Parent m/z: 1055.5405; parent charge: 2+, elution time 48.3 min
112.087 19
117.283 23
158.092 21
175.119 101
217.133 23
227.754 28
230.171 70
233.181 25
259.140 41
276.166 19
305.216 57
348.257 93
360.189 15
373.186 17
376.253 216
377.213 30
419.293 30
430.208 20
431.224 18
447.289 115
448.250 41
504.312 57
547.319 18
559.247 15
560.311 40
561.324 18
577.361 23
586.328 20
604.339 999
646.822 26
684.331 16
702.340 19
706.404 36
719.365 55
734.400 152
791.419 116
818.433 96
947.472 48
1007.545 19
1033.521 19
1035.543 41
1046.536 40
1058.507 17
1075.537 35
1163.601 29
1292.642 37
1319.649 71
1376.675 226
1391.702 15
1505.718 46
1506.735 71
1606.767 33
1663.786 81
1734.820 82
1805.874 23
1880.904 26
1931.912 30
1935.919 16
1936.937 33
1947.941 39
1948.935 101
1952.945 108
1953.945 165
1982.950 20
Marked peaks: y1 at 175.119; y2 at 276.166; y3 at 377.213; y4 at 448.250; y5 at 547.319; y6 at 604.339; y7 at 719.365; y8 at 818.433; y9 at 947.472; y10 at 1075.537; y12 at 1319.649; y13 at 1376.675; y14 at 1505.718; y15 at 1606.767; y16 at 1663.786; y17 at 1734.820; b1 at 376.253; b2 at 447.289; b3 at 504.312; b5 at 734.400; b6 at 791.419; b8 at 1035.543; b9 at 1163.601; b10 at 1292.642; b11 at 1391.702; b12 at 1506.735; y1-NH3 at 158.092; y2-NH3 at 259.140; y3-NH3 at 360.189; y4-NH3 at 431.224; y6-H2O at 586.328; y7-NH3 at 702.340; y10-NH3 at 1058.507; a1 at 348.257; a2 at 419.293; a5 at 706.404; a8 at 1007.545; precursor-H2O(2+) at 1046.536; int PFQ at 373.186; int GPFQ at 430.208; Imm-R-NH3 at 112.087; cleaved tag at 305.216
Proposed sequence: [+304.2071]-AAGTEGPFQEVDGVATTR
Match probability: 99%
Mods: a TMTpro tag on the N-terminus
Calculated monoisotopic mass: 2109.0663 Da
Bond coverage: 16 of 17
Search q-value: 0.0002
Protein's organism: Homo sapiens
Measured neutral mass: 2109.066 Da
Residues the ladder does not order: P7-F8

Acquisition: Sample from Homo sapiens. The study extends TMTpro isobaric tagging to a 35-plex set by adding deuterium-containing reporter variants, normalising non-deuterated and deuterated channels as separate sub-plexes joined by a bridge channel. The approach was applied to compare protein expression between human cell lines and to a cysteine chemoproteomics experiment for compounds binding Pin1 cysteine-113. Conditions of this sample: material: cells. The sample was digested using trypsin. Fragmentation | HCD.